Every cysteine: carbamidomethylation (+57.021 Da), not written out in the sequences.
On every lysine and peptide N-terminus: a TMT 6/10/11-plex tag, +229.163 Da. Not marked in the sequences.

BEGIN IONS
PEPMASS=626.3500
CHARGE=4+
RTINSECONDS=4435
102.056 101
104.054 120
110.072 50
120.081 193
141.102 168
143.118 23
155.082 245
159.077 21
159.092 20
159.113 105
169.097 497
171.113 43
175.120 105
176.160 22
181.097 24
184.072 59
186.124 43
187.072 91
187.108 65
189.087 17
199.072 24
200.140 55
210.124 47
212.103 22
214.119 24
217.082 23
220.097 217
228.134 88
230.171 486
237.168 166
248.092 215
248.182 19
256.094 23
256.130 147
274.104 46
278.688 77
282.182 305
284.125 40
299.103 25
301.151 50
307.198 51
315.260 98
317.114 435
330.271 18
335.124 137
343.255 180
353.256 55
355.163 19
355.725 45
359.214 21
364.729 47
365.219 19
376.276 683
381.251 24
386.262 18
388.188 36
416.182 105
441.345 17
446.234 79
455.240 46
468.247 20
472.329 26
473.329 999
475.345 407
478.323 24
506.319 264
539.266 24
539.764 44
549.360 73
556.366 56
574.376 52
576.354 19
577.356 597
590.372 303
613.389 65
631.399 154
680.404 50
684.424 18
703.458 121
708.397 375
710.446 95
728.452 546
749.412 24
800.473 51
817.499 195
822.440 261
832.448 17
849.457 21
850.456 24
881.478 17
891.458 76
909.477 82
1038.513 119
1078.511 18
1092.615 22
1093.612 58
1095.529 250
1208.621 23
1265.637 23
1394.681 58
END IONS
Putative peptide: IYAMNSEGLGEPALVPGTPK
Assignment confidence: 99%
Modifications: only the fixed ones
Chemical formula: C107[13C]8H186N24[15N]2O33S
Precursor error: +4.1 ppm
Explained intensity: 69%
Bonds covered: 16 of 19
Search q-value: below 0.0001
Protein match: Titin (Ttn, A2ASS6)
Protein positions: 23620-23639
Assigned peaks: 102.056 is E immonium | 104.054 is M immonium | 141.102 is PA-CO internal | 143.118 is GL-CO internal | 155.082 is PG internal | 159.077 is GT internal | 169.097 is PA internal | 171.113 is GL internal | 187.072 is EG internal | 189.087 is SE-CO internal | 199.072 is SE-H2O internal | 217.082 is SE internal | 228.134 is GLG internal | 230.171 is intact tag | 237.168 is y2++ | 256.094 is SEG-H2O internal | 256.130 is PGT internal | 274.104 is SEG internal | 278.688 is y3-H2O++ | 282.182 is PAL internal | 284.125 is GEP internal | 307.198 is y4-H2O++ | 315.260 is a1 | 343.255 is b1 | 355.163 is GEPA internal | 355.725 is y5-H2O++ | 364.729 is y5++ | 376.276 is y1 | 381.251 is PALV internal | 473.329 is y2 | 478.323 is a2 | 506.319 is b2 | 549.360 is a3 | 556.366 is y3-H2O | 574.376 is y3 | 577.356 is b3 | 613.389 is y4-H2O | 631.399 is y4 | 680.404 is a4 | 708.397 is b4 | 710.446 is y5-H2O | 728.452 is y5 | 822.440 is b5 | 881.478 is a6 | 891.458 is b6-H2O | 909.477 is b6 | 1038.513 is b7 | 1078.511 is b8-NH3 | 1095.529 is b8 | 1208.621 is b9 | 1265.637 is b10 | 1394.681 is b11

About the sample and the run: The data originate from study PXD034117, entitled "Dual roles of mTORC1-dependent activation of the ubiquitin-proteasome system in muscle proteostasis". Organism(s): Mus musculus. The sample: material: skeletal muscle. The digest was prepared with trypsin. Analysis was carried out on Q Exactive HF.